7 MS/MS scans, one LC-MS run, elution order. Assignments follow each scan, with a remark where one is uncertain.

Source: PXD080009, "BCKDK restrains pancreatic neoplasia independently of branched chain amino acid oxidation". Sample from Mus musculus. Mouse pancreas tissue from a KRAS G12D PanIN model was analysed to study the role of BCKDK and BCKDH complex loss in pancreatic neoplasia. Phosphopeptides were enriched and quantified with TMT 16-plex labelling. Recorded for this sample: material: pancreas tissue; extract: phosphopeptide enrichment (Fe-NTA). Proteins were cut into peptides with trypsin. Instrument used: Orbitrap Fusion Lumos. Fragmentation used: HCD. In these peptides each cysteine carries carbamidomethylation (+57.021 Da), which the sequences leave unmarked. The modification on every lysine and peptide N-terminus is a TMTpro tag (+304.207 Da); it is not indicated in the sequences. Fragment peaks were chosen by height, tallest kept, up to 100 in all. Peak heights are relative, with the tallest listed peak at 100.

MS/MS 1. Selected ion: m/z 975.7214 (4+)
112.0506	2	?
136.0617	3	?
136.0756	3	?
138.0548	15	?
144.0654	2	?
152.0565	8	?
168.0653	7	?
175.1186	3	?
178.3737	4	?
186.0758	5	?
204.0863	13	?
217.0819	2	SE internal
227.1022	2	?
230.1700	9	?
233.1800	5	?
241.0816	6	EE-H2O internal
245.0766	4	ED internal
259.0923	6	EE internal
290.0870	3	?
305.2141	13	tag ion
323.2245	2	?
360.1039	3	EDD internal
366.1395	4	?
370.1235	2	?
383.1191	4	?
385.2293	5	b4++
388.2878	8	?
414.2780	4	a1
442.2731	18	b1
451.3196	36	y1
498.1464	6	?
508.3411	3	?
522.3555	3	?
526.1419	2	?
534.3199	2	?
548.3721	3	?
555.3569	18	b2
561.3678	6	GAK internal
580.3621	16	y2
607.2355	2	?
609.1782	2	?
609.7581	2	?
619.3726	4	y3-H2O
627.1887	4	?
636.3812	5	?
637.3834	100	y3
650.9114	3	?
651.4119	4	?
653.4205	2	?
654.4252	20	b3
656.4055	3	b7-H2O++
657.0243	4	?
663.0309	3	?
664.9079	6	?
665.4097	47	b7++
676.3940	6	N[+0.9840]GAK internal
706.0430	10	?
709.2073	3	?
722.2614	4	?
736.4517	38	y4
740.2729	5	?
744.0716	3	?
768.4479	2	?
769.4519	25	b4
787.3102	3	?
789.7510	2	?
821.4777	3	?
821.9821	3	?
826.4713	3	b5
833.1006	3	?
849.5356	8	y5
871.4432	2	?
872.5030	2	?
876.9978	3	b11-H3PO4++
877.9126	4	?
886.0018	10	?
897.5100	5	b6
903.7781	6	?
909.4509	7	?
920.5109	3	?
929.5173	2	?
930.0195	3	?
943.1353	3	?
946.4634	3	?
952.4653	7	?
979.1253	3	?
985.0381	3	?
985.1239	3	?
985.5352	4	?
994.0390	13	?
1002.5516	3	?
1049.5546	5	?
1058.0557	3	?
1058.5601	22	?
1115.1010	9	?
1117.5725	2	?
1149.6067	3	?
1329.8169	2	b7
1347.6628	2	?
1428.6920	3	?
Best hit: HIVN[+0.9840]GAKPNT[+79.9663]ES[+79.9663]EEISSEDDELVGEK - good
PTMs: deamidation on N4, phosphorylation on T10 and phosphorylation on S12
Chemical formula: C141[13C]21H264N34[15N]6O65P2
Calculated mass: 3898.8584 Da
Precursor mass error: -0.5 ppm
Share of listed intensity explained: 55%
From protein: Protein AATF (Aatf, Q9JKX4)
Taxon: Mus musculus

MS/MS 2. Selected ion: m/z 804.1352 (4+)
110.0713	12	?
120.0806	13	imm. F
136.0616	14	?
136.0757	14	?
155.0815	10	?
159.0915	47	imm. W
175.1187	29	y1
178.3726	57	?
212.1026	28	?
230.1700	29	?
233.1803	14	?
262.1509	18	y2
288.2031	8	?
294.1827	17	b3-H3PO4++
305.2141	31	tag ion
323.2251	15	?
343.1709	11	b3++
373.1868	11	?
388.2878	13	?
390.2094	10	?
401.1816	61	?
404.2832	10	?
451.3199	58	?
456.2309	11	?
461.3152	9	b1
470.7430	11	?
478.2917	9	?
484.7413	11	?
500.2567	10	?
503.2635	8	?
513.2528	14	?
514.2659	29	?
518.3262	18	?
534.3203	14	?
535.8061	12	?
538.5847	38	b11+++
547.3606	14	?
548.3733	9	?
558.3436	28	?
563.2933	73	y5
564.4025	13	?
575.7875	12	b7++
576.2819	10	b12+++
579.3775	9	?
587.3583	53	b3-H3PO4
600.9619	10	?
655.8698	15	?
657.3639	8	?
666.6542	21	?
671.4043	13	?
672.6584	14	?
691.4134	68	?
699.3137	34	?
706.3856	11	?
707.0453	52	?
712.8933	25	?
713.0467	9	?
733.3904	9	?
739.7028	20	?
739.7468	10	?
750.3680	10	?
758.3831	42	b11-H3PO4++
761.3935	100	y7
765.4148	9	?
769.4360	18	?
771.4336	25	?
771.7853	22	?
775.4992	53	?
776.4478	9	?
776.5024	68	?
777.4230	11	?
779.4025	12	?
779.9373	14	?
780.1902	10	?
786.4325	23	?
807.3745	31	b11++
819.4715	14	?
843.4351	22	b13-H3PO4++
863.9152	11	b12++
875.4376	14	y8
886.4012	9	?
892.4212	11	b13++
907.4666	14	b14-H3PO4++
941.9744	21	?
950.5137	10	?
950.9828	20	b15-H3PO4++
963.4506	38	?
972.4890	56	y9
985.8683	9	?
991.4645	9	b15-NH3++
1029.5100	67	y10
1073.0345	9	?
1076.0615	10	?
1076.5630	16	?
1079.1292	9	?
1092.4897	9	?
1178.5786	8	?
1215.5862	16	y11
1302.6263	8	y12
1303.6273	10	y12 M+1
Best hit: RGS[+79.9663]PPRN[+0.9840]NFSDLGQSWGPNPTPGFSR - fair or RGS[+79.9663]PPRNN[+0.9840]FSDLGQSWGPNPTPGFSR - speculative
From protein: Uncharacterized protein C6orf132 homolog (Q91Z58)
Taxon: Mus musculus

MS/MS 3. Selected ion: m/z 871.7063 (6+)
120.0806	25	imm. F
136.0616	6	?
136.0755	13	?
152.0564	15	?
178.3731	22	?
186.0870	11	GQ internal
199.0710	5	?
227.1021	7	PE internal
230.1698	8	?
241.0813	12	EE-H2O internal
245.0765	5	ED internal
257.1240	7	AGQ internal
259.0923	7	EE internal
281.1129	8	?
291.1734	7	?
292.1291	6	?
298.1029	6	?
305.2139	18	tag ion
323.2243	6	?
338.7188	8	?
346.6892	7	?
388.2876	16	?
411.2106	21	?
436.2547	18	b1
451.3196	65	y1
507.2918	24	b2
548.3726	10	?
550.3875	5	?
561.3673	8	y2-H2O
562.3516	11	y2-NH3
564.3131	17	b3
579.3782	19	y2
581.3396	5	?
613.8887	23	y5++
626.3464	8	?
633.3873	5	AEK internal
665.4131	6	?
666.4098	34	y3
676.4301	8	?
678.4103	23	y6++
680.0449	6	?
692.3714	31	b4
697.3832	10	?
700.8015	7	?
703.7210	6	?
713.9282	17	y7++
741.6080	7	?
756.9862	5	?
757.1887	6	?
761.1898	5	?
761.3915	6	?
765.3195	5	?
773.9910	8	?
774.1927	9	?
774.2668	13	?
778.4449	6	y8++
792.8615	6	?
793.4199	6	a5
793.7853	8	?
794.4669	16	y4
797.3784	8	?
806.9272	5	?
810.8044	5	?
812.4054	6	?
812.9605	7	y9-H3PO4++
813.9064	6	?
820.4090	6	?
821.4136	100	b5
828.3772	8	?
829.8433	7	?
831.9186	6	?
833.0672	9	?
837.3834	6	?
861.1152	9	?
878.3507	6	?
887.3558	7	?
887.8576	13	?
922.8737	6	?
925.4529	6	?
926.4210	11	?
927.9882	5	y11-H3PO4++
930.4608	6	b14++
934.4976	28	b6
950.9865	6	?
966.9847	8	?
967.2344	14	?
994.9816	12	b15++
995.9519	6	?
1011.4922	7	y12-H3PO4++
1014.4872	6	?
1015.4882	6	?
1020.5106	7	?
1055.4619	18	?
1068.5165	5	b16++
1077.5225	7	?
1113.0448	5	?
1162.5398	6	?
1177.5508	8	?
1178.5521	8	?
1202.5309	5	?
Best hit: MAGQEIPEEGREVEEFS[+79.9663]EEEDADDS[+79.9663]DDS[+79.9663]EAEKQSQK - fair

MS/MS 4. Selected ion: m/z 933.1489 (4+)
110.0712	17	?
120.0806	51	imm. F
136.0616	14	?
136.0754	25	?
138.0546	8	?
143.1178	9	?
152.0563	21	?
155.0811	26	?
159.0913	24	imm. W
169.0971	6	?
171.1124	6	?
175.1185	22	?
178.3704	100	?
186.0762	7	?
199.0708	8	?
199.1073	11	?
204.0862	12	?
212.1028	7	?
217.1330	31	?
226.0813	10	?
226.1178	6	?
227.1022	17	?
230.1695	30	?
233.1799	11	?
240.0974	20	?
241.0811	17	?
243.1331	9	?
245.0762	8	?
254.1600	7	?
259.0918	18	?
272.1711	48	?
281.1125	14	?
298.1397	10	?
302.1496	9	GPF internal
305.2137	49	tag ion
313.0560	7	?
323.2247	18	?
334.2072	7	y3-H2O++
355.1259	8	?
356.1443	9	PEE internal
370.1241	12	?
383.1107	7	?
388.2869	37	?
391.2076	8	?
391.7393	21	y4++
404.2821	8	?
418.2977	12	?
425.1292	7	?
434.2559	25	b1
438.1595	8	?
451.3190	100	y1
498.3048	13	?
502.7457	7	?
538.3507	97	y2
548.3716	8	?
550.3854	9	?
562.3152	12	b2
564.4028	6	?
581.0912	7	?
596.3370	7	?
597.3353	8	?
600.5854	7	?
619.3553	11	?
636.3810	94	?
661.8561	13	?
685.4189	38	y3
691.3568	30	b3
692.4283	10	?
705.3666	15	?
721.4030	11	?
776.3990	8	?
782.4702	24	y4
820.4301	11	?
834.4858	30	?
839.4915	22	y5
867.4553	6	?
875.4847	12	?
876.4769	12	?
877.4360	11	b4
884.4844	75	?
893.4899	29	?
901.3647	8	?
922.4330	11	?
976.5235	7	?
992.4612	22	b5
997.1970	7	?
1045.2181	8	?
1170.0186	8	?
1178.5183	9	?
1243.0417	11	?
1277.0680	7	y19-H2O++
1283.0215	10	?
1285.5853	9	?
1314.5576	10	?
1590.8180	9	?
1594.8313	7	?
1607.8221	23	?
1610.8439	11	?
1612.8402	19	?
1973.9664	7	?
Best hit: EQEWDS[+79.9663]S[+79.9663]S[+79.9663]DGTERLPEEEEIGPFSK - speculative or EQEWDSS[+79.9663]S[+79.9663]DGT[+79.9663]ERLPEEEEIGPFSK - speculative or EQEWDS[+79.9663]S[+79.9663]SDGT[+79.9663]ERLPEEEEIGPFSK - speculative or EQEWDS[+79.9663]SS[+79.9663]DGT[+79.9663]ERLPEEEEIGPFSK - speculative
The fragments leave the site open.

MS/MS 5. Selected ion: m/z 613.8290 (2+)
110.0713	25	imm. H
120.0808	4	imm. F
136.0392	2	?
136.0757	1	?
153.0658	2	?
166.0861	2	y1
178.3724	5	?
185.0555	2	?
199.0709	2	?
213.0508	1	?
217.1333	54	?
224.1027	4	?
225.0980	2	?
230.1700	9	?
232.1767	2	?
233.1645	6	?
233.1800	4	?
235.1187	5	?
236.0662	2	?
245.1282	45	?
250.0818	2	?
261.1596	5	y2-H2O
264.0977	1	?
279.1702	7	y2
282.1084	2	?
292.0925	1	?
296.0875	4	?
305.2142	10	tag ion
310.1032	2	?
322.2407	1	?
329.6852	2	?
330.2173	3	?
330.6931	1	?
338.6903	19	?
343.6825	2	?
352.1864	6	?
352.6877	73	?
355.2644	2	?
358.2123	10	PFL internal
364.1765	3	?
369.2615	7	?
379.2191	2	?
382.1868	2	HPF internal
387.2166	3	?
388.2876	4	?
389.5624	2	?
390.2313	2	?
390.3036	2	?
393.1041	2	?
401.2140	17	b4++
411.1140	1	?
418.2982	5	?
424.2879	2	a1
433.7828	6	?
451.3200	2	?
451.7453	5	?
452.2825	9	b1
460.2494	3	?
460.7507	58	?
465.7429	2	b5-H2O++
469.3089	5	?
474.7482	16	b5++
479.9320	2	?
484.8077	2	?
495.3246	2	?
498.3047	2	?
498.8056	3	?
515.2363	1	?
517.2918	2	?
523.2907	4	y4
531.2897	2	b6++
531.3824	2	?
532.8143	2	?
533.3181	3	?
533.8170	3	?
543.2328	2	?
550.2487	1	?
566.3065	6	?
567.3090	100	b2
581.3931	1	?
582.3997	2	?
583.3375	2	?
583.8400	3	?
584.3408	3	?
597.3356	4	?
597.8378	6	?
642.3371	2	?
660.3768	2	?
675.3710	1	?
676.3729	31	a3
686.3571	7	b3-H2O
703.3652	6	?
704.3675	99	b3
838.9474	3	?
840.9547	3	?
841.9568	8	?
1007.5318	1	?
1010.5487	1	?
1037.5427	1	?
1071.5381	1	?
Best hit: FDHPFLF - good
PTMs: only the fixed ones
Chemical formula: C56[13C]7H84N10[15N]2O13
Calculated mass: 1225.6456 Da
Precursor mass error: -1.8 ppm
Share of listed intensity explained: 43%
Peptide ends: one end was not made by the enzyme

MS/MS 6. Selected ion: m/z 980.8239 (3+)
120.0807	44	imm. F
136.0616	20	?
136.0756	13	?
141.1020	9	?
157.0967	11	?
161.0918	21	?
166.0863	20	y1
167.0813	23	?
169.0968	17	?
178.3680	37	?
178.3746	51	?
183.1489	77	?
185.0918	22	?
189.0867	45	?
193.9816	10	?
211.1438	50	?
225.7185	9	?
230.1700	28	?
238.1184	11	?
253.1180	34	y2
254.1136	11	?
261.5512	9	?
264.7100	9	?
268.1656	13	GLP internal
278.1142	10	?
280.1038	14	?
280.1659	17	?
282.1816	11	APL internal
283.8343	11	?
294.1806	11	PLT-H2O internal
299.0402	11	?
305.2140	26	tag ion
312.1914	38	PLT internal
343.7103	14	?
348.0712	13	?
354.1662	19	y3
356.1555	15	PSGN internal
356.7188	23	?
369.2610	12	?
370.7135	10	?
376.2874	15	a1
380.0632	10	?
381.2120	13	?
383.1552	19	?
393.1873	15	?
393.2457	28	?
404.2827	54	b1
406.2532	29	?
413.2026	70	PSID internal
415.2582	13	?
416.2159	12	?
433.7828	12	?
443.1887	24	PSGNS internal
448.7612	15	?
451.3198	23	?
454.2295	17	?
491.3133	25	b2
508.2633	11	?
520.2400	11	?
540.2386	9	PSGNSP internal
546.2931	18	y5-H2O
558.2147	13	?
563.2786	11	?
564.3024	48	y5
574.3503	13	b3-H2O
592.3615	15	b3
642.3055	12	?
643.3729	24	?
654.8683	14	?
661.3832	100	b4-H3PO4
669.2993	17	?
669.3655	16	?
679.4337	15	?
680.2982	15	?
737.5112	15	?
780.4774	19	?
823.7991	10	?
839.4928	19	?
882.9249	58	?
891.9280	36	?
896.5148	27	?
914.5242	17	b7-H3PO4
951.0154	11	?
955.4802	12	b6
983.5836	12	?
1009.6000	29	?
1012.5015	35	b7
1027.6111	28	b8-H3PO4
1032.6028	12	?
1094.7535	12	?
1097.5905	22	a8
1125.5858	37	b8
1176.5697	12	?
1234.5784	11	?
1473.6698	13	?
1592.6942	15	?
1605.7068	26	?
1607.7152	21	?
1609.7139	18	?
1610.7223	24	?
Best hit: VSTS[+79.9663]PVGLPSIDPSGNSPSAAAPLTSF - good
PTMs: phosphorylation on S4
Chemical formula: C120[13C]7H204N29[15N]2O46P
Calculated mass: 2939.4490 Da
Precursor mass error: +0.3 ppm
Share of listed intensity explained: 36%
Peptide ends: one end was not made by the enzyme

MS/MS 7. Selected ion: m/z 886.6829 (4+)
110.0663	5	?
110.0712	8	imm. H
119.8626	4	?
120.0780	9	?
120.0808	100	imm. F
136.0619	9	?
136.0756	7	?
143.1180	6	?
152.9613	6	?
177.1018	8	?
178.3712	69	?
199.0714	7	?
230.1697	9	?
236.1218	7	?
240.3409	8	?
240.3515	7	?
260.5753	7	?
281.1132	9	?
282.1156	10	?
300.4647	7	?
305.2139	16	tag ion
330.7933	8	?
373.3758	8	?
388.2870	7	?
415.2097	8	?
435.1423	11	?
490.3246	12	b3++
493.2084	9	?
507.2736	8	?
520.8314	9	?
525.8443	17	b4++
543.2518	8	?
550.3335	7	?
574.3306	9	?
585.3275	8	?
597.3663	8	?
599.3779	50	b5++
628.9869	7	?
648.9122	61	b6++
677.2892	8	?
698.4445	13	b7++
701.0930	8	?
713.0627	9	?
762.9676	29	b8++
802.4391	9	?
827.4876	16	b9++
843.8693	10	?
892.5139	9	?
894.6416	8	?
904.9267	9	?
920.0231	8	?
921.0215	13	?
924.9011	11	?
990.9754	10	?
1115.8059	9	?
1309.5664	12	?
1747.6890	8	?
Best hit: LKEAFVVEEEGVSETMTEEQSHS[+79.9663]FL - speculative or LKEAFVVEEEGVSETMTEEQS[+79.9663]HSFL - speculative or LKEAFVVEEEGVS[+79.9663]ETMTEEQSHSFL - speculative
The fragments leave the site open.
From protein: DDRGK domain-containing protein 1 (Ddrgk1, Q80WW9)
Taxon: Mus musculus